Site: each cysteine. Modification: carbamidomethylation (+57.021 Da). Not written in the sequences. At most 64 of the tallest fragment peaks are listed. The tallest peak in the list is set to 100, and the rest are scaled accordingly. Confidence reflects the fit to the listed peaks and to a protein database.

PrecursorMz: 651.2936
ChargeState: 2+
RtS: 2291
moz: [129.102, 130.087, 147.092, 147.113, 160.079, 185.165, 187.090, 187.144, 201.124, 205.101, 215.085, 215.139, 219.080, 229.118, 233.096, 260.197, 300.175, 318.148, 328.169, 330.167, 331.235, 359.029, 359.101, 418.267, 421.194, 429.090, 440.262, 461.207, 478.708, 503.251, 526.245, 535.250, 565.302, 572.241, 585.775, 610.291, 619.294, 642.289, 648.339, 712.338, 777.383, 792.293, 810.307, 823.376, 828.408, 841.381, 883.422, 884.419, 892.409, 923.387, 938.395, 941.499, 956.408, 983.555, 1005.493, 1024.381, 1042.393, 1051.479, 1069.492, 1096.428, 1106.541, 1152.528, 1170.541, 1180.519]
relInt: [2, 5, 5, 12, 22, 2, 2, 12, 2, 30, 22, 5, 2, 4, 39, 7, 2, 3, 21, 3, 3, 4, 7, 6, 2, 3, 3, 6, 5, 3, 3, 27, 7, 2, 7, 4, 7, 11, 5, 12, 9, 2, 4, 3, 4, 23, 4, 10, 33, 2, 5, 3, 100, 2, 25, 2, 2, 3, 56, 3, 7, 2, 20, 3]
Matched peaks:
y1 +K: 147.113
y2 +I: 260.197
y3 +A: 331.235
y4 +S: 418.267
y5 +M(+15.99): 565.302
y6 +M(+15.99): 712.338
y7 +E: 841.381
y7 2+: 421.194
y8 +D: 956.408
y8 2+: 478.708
y9 +I: 1069.492
y9 2+: 535.250
y10 +T: 1170.541
y10 2+: 585.775
b2 +MT: 233.096
b4 +ID: 461.207
b9: 1042.393
y1-H2O: 129.102
y1-NH3: 130.087
y6-CH4SO: 648.339
y7-CH4SO: 777.383
y7-H2O: 823.376
y8-CH4SO: 892.409
y8-H2O: 938.395
y9-CH4SO: 1005.493
y9-H2O: 1051.479
y9-CH4SO 2+: 503.251
y9-H2O 2+: 526.245
y10-CH4SO: 1106.541
y10-H2O: 1152.528
b2-H2O: 215.085
b3-H2O: 328.169
b5-H2O: 572.241
b9-H2O: 1024.381
a2: 205.101
parent-CH4SO 2+: 619.294
parent-H2O 2+: 642.289
TI-CO internal: 187.144
ID-CO internal: 201.124
TI internal: 215.139
ID internal: 229.118
TID internal: 330.167
Potential peptides: {"MTIDEM(+15.99)M(+15.99)SAIK": 0.99}
Mods: oxidation on M6 and oxidation on M7
Calculated monoisotopic mass: 1300.5713 Da
Error: +1.0 ppm
Intensity explained: 86%
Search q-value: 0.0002
From protein: Large ribosomal subunit protein bL12 (rplL, Q3ZXY0)
Location: 1-11
Precursor neutral mass: 1300.573 Da

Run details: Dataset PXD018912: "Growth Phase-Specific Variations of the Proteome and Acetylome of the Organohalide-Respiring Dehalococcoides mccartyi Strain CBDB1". Derived from Dehalococcoides mccartyi CBDB1. The study examines how the proteome and the lysine acetylome of the organohalide-respiring bacterium Dehalococcoides mccartyi strain CBDB1 change across growth phases when it grows on 1,2,3-trichlorobenzene. Triplicate cultures were harvested in exponential and stationary phase. A second experiment also covered the inoculum and a control culture without electron acceptor, alongside transcript quantification of reductive dehalogenase genes. Conditions of this sample: strain: CBDB1; material: cells; medium: carbonate-buffered synthetic medium with acetate, hydrogen and 1,2,3-trichlorobenzene. Protease: trypsin.